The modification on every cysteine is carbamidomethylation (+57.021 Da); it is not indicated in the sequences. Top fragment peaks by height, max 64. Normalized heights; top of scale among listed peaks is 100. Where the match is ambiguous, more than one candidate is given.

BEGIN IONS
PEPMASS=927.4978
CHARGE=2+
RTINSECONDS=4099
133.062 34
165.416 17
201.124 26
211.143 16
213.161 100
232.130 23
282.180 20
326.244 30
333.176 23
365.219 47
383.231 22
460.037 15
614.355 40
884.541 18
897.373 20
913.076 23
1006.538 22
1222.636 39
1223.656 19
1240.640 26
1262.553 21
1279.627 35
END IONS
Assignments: 133.062 = y(1) +N | 232.130 = y(2) +V | 333.176 = y(3) +T | 614.355 = y(6) +PLA | 213.161 = b(2) +VL | 326.244 = b(3) +I | 1240.640 = b(12) | 1222.636 = b(12)-H2O | 201.124 = internal TV | 211.143 = internal IP | 282.180 = internal IPA | 383.231 = internal TPLA
Candidate: VLIPASEVENSTPLATVN (90%)
Mods: none
Chemical formula: C81H136N20O29
Mass error: +1.5 ppm
Matched intensity: 63%
Bond coverage: 6 of 17
From protein: SspA (sspA, C5H8J4)
Precursor neutral mass: 1852.981 Da

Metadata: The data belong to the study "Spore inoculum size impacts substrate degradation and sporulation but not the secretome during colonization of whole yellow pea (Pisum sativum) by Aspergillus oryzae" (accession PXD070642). The study's record names Lathyrus oleraceus and Aspergillus oryzae RIB40. Conditions of this sample: material: aqueous extract of colonized pea; time: 7 days; medium: whole yellow pea (solid-state fermentation). Digestion was done with trypsin. For these measurements the instrument was Orbitrap Exploris 480.